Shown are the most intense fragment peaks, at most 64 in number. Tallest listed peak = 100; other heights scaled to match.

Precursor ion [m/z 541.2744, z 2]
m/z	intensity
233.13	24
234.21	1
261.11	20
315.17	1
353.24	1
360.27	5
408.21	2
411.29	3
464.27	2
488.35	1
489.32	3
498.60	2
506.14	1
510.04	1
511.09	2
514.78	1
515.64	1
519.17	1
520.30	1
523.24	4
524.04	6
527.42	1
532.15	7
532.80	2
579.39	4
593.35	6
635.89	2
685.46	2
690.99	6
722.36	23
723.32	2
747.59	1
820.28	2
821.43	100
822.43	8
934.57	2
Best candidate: FIVEEESTK
P(correct): 99%
Other contenders: -
Mods: none | Formula: C48H76N10O18 | Error: +0.3 ppm | Protein match: Phosphoenolpyruvate carboxykinase (ATP) (pckA, P54418) | Order taken from the database: F1-I2, E5-K9
Explained peaks:
233.13	24	?
234.21	1	?
261.11	20	b2+
315.17	1	?
353.24	1	?
360.27	5	b3+
408.21	2	?
411.29	3	y7++
464.27	2	?
488.35	1	?
489.32	3	b4+
498.60	2	?
506.14	1	?
510.04	1	?
511.09	2	?
514.78	1	?
515.64	1	?
519.17	1	?
520.30	1	?
523.24	4	?
524.04	6	?
527.42	1	?
532.15	7	?
532.80	2	?
579.39	4	?
593.35	6	y5+
635.89	2	?
685.46	2	?
690.99	6	?
722.36	23	y6+
723.32	2	y6+ iso1
747.59	1	?
820.28	2	?
821.43	100	y7+
822.43	8	y7+ iso1
934.57	2	?

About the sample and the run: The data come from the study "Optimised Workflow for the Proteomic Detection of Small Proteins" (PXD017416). The sample was taken from Bacillus subtilis subsp. subtilis str. 168. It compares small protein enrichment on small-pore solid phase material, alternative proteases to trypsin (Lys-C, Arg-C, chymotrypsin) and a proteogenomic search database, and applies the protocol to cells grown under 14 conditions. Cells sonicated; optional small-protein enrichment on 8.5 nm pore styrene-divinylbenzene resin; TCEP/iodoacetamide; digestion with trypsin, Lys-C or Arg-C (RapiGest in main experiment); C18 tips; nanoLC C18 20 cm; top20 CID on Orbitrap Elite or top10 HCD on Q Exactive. Conditions of this sample: strain: 168 trp+; material: cells; extract: Lys-C digest; method: LTQ Orbitrap Elite, CID. The protease here was trypsin. Precursors were fragmented using CID. Fragment tolerance: 0.5 m/z.